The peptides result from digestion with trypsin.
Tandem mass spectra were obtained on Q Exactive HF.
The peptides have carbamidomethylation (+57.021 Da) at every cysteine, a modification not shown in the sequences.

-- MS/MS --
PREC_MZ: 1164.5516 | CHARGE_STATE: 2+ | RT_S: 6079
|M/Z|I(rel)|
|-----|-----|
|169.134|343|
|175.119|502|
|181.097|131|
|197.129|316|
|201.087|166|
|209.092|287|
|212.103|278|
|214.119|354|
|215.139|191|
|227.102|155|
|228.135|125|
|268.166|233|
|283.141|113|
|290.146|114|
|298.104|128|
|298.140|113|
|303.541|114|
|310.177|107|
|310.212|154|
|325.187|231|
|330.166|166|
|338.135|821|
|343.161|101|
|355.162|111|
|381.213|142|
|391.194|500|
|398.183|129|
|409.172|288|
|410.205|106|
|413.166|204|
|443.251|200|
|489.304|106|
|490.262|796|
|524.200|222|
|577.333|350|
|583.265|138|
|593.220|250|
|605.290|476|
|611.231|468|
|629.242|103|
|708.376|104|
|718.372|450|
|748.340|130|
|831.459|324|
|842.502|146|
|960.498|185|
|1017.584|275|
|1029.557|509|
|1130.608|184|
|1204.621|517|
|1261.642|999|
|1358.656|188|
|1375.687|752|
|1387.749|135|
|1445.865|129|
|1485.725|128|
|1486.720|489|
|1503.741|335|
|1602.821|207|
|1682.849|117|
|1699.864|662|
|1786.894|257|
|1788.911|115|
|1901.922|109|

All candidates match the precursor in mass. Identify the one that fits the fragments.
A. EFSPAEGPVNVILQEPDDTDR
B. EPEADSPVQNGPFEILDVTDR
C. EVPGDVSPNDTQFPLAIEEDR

B. b and y ions matched to peaks: 3 for A, 18 for B and 2 for C.

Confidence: secure, 99%
Fragment ions: 169.134 -> int(PV-CO) | 175.119 -> y1 | 197.129 -> int(PV) | 201.087 -> int(EA) | 209.092 -> b2-H2O | 227.102 -> b2 | 228.135 -> int(VQ) | 290.146 -> y2 | 298.140 -> int(PEA) | 325.187 -> int(PVQ) | 338.135 -> b3-H2O | 391.194 -> y3 | 409.172 -> b4-H2O | 413.166 -> int(PEAD) | 490.262 -> y4 | 524.200 -> b5-H2O | 605.290 -> y5 | 611.231 -> b6-H2O | 629.242 -> b6 | 718.372 -> y6 | 831.459 -> y7 | 960.498 -> y8 | 1204.621 -> y10 | 1261.642 -> y11 | 1358.656 -> y12-NH3 | 1375.687 -> y12 | 1485.725 -> y13-H2O | 1486.720 -> y13-NH3 | 1503.741 -> y13 | 1602.821 -> y14 | 1682.849 -> y15-NH3 | 1699.864 -> y15 | 1786.894 -> y16 | 1901.922 -> y17